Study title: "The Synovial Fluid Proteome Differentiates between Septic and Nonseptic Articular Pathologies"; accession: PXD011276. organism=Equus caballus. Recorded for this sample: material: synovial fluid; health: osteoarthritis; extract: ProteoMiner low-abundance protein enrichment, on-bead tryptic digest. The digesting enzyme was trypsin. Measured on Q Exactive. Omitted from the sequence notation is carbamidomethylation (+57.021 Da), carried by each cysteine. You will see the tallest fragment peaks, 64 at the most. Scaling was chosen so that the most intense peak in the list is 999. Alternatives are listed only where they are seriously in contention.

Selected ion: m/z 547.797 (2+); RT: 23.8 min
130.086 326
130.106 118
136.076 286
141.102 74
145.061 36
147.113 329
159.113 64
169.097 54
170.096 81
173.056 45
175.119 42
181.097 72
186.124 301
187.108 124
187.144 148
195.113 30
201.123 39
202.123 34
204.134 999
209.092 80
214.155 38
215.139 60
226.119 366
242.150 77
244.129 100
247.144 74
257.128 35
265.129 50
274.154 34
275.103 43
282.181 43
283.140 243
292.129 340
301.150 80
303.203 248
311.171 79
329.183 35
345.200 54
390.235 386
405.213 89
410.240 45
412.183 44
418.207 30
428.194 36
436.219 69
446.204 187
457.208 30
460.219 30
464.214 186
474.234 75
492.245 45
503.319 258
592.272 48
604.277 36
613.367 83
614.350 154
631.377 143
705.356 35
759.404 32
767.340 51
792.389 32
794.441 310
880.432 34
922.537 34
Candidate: GDKYQLSVGK
Posterior probability: 99%
PTMs: none
Chemical formula: C48H79N13O16
Monoisotopic mass: 1093.5768 Da
Bond coverage: 8 of 9
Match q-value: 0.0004
Source protein: Fibrinogen beta chain (FGB, F6PH38)
Location: 369-378
Protein's organism: Equus caballus
Precursor neutral mass: 1093.579 Da
Cleavage: one end was not made by the enzyme
Order taken from the database: G1-D2
Assignments: y2 = 204.134, y4 = 390.235, int(YQ) = 292.129, y1 = 147.113, y1-NH3 = 130.086, y7 = 794.441, y2-H2O = 186.124, imm Y = 136.076, y5 = 503.319, y3 = 303.203, b3-H2O = 283.140, b4-H2O = 446.204, b4 = 464.214, y6-NH3 = 614.350, y6 = 631.377, y2-NH3 = 187.108, int(DK) = 244.129, int(YQL) = 405.213, y6-H2O = 613.367, b3 = 301.150, int(QLS-H2O) = 311.171, int(QL) = 242.150, a4 = 436.219, b5 = 592.272, b2 = 173.056, int(YQLS) = 492.245, int(LS) = 201.123, int(QL-CO) = 214.155, a2 = 145.061, int(QLS) = 329.183, b6 = 705.356, y8 = 922.537, b7 = 792.389